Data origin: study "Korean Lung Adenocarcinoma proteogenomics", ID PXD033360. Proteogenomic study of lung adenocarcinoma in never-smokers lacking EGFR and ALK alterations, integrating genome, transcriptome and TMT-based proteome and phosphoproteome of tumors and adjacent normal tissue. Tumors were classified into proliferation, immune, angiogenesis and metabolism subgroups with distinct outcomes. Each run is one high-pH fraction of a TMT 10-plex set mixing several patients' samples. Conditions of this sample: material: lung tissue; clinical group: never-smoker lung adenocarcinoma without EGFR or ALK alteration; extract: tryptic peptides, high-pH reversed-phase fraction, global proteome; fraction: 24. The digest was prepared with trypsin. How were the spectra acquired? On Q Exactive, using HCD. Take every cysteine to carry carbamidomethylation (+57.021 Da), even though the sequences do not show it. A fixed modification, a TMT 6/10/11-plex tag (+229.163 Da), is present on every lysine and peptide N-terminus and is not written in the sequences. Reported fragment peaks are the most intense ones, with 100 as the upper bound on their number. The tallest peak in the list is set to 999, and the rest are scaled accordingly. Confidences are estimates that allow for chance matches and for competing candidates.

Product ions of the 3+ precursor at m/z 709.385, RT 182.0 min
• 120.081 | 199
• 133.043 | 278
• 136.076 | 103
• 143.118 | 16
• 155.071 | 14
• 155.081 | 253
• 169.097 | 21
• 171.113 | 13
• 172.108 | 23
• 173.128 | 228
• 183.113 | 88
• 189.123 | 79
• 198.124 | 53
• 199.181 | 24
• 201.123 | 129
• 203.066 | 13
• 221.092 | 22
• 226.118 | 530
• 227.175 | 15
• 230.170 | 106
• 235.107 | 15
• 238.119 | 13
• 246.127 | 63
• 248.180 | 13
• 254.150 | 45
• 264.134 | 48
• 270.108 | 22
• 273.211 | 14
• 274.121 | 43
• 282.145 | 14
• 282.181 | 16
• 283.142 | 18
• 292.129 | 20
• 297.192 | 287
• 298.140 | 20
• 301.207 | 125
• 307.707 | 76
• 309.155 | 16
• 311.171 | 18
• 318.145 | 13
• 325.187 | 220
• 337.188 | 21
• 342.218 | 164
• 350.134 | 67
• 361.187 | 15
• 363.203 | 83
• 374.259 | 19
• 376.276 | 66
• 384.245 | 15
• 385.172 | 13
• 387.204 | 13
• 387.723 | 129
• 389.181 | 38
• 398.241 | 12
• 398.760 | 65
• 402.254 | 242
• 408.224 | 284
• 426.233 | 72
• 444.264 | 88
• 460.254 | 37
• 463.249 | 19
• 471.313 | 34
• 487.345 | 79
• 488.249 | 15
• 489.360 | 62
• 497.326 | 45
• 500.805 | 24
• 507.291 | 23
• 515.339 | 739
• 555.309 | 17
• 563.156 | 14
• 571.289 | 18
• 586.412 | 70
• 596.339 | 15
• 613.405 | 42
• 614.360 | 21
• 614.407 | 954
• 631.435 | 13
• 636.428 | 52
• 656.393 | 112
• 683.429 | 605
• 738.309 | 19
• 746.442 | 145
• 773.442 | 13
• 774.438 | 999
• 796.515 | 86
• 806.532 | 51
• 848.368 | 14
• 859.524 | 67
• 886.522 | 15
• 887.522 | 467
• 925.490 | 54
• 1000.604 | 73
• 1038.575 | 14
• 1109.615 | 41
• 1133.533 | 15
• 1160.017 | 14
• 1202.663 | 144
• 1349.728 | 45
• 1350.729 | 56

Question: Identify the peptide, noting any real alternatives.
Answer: ATLVCLISDFYPGAVTVA
P(correct): 99%
Other possibilities: none close

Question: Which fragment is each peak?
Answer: imm. F = 120.081 | imm. C(cam) = 133.043 | imm. Y = 136.076 | int PG = 155.081 | y2-H2O = 171.113 | int IS-CO = 173.128 | int IS-H2O = 183.113 | y2 = 189.123 | int LI-CO = 199.181 | int IS = 201.123 | int SD = 203.066 | int PGA = 226.118 | int LI = 227.175 | cleaved tag = 230.170 | int CL-CO = 246.127 | a1 = 273.211 | int CL = 274.121 | b1 = 301.207 | int YPG = 318.145 | int PGAV = 325.187 | int SDF = 350.134 | a2 = 374.259 | b2-H2O = 384.245 | int CLI = 387.204 | int YPGA = 389.181 | b2 = 402.254 | int PGAVT = 426.233 | a3 = 487.345 | b3-H2O = 497.326 | b3 = 515.339 | a4 = 586.412 | y7-H2O = 596.339 | b4 = 614.407 | a5 = 746.442 | b5 = 774.438 | a6 = 859.524 | b6 = 887.522 | b7 = 1000.604 | b9 = 1202.663 | b10 = 1349.728 | b10 iso1 = 1350.729

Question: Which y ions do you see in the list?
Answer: y2.

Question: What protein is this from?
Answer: Immunoglobulin lambda-1 light chain (P0DOX8), residues 134 to 151 (shared; other genes: 4).